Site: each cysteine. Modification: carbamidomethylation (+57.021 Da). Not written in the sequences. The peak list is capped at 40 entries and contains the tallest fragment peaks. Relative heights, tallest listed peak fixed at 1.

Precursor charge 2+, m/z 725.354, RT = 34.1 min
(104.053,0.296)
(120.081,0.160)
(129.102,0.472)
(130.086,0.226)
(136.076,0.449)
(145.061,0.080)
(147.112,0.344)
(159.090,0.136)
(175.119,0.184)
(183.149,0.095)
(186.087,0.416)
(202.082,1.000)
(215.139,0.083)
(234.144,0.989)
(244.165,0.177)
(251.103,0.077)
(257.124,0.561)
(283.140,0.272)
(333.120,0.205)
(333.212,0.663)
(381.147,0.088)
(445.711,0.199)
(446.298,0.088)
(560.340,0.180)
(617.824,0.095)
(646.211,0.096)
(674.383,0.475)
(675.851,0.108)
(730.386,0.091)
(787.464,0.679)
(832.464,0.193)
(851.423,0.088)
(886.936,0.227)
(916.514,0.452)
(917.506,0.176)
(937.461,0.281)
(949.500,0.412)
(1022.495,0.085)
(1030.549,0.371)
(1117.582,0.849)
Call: SGGMSNELNNIVSK
Conf.: near certain, 99%
Mods: none
Intensity explained: 62%
Bonds covered: 12 of 13
Residues the ladder does not order: S1-G2
Peak identities: 147.11 y1, 234.14 y2, 333.21 y3, 446.30 y4, 560.34 y5, 674.38 y6, 787.46 y7, 916.51 y8, 1030.55 y9, 1117.58 y10, 145.06 b2, 202.08 b3, 333.12 b4, 129.10 y1-H2O, 130.09 y1-NH3, 646.21 b7-NH3, 104.05 imm. M

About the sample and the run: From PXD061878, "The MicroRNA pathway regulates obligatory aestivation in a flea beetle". Sample: Psylliodes chrysocephalus. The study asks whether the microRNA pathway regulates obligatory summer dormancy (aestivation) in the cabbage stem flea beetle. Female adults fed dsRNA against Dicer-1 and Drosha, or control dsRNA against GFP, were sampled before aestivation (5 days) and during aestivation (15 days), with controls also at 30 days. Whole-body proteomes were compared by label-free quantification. Conditions of this sample: material: whole body, adult females (pool of 4). Protease used: trypsin. The fragmentation method was HCD, and the measurements were made on Q Exactive.